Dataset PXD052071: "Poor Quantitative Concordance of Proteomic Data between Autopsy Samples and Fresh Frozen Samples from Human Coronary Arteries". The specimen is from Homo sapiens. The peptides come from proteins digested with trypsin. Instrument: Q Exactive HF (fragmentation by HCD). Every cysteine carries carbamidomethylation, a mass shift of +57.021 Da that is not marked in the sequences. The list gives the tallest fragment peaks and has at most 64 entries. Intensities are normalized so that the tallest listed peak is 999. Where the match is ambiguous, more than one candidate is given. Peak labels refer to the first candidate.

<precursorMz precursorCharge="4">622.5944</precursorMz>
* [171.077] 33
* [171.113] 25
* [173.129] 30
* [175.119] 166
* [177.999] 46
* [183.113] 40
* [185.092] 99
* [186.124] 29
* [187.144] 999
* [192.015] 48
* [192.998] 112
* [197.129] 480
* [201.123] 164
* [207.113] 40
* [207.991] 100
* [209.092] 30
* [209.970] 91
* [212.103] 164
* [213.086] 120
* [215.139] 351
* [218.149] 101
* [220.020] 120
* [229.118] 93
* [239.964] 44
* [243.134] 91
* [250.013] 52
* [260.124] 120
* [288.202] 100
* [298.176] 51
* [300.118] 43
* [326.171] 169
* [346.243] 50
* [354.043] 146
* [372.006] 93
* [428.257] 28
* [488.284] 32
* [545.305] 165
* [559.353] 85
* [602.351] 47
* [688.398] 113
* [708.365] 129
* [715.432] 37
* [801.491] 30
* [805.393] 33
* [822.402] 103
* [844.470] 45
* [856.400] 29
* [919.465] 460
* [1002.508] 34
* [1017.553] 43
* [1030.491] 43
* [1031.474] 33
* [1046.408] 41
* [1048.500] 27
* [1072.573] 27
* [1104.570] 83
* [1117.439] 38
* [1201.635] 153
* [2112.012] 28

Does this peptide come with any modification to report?
Nope.

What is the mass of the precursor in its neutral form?
2486.348 Da, which is the difference m/z − 1.00728 multiplied by 4.

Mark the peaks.
218.149 = y2, 346.243 = y3, 559.353 = y5, 688.398 = y6, 801.491 = y7, 1017.553 = y9, 1104.570 = y10, 1201.635 = y11, 215.139 = b2, 602.351 = b6, 715.432 = b7, 201.123 = y2-NH3, 197.129 = b2-H2O, 298.176 = b3-H2O, 187.144 = a2, 185.092 = PS internal, 186.124 = GK internal, 229.118 = EV internal, 243.134 = LE internal, 300.118 = PSD internal, 326.171 = VEP internal

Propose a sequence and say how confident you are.
TLTGKTITLEVEPSDTIENVKAK (confidence 0.99)

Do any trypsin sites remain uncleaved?
Count: 2. Location: after K5 and K21.

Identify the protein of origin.
Ubiquitin-ribosomal protein eL40 fusion protein (UBA52, P62987), residues 7 to 29 (not unique: other genes encoding it, 3).

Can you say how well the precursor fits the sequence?
m/z calculated: 622.5943. Resulting error: +0.2 ppm.